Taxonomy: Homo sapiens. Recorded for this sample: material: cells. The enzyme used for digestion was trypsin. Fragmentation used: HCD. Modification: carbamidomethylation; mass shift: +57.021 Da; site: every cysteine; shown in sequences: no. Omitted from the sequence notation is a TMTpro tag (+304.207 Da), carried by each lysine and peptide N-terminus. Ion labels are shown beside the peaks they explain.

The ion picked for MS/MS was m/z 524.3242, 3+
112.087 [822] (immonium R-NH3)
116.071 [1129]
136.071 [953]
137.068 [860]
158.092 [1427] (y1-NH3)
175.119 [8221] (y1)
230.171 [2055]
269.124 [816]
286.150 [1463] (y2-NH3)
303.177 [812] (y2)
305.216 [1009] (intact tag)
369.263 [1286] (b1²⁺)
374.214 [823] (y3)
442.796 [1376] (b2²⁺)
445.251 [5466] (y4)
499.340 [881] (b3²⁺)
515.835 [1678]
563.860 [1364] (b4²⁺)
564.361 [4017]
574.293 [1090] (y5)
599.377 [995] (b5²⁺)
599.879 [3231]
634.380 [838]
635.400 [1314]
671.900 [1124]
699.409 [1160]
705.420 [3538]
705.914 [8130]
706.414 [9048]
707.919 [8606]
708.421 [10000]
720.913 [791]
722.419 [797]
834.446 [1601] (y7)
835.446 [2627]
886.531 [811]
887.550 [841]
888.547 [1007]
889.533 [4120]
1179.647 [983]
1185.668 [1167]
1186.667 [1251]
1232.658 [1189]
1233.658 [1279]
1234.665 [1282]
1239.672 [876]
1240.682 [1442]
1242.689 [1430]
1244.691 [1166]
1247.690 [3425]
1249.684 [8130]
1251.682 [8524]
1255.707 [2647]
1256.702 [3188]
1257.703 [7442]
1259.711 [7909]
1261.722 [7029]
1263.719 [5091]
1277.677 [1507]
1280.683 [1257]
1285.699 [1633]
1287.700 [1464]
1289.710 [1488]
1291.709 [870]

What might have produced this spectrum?
1) KFIEAAQR | very high

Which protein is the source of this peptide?
COP9 signalosome complex subunit 4 (COPS4, Q9BT78), residues 200 to 207.

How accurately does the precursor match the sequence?
By calculation the m/z is 524.3235, which means an error of +1.2 ppm.

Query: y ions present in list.
y1, y2, y3, y4, y5 and y7.